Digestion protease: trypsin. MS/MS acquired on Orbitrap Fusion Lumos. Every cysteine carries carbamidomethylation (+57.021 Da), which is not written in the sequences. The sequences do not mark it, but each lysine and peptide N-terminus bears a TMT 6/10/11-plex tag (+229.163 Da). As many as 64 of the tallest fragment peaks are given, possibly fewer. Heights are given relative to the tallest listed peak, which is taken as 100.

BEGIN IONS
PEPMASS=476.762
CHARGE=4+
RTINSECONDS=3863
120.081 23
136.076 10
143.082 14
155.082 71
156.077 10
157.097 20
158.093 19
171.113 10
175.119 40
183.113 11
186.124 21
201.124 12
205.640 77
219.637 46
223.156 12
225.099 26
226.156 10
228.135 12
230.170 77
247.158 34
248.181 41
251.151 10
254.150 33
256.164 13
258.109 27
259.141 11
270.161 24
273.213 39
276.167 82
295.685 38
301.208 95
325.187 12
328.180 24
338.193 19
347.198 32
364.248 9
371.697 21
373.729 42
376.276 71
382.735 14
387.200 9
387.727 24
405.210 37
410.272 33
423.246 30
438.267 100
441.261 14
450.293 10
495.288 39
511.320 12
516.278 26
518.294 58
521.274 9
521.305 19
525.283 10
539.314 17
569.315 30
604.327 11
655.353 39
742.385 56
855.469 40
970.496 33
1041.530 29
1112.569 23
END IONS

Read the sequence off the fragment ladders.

Charge 4+ and m/z 476.762 put the neutral mass of the precursor at 1903.019 Da.

y ladder, starting at 19.018 for water plus a proton, read from the C-terminus:
y1 175.119: +156.101 = R
y2 276.167: +101.048 = T
y3 405.210: +129.043 = E
y4 518.294: +113.084 = L/I
y5 655.353: +137.059 = H
y6 742.385: +87.032 = S
y7 855.469: +113.084 = L/I
y8 970.496: +115.027 = D
y9 1041.530: +71.034 = A
y10 1112.569: +71.039 = A
The gap from the last y ion to the whole peptide (MH+) is 791.46, which corresponds to a gap, left open

b ladder from the N-terminus, baseline proton = 1.007:
b1 301.208: +300.201 = A with the terminal +229.16
b2 438.267: +137.059 = H
b3 539.314: +101.047 = T

From b 539.314, y 1112.569 and the neutral mass: 253.15 = a gap that could be P + R

That gives AHT(253.15 Da)AADLSHLETR; these steps do not settle the rest. Leu and Ile weigh the same, so both are written L.

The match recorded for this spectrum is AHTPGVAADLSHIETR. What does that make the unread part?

- PGV: calculated 253.143, observed 253.15
The peptide's calculated mass is 1903.011 Da.

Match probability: 0.99
Assignments: [(438.267, "b2"), (301.208, "b1"), (276.167, "y2"), (230.170, "whole tag"), (155.082, "int(PG)"), (518.294, "y4"), (742.385, "y6"), (219.637, "b2++"), (855.469, "y7"), (175.119, "y1"), (273.213, "a1"), (655.353, "y5"), (405.210, "y3"), (254.150, "int(PGV)"), (410.272, "a2"), (970.496, "y8"), (347.198, "b5++"), (423.246, "b7-H2O++"), (1041.530, "y9"), (258.109, "int(AAD)"), (516.278, "b9-H2O++"), (225.099, "int(SH)"), (328.180, "y5++"), (387.727, "b6-H2O++"), (270.161, "b3++"), (1112.569, "y10"), (371.697, "y6++"), (157.097, "int(GV)"), (521.305, "b3-H2O"), (158.093, "y1-NH3"), (338.193, "b5-H2O++"), (539.314, "b3"), (143.082, "int(AA)"), (325.187, "int(PGVA)"), (223.156, "int(HI-CO)"), (201.124, "int(LS)"), (228.135, "int(GVA)"), (511.320, "a3"), (183.113, "int(LS-H2O)"), (259.141, "y2-NH3"), (251.151, "int(HI)"), (171.113, "int(VA)"), (525.283, "b9++"), (387.200, "y3-H2O"), (521.274, "y9++")]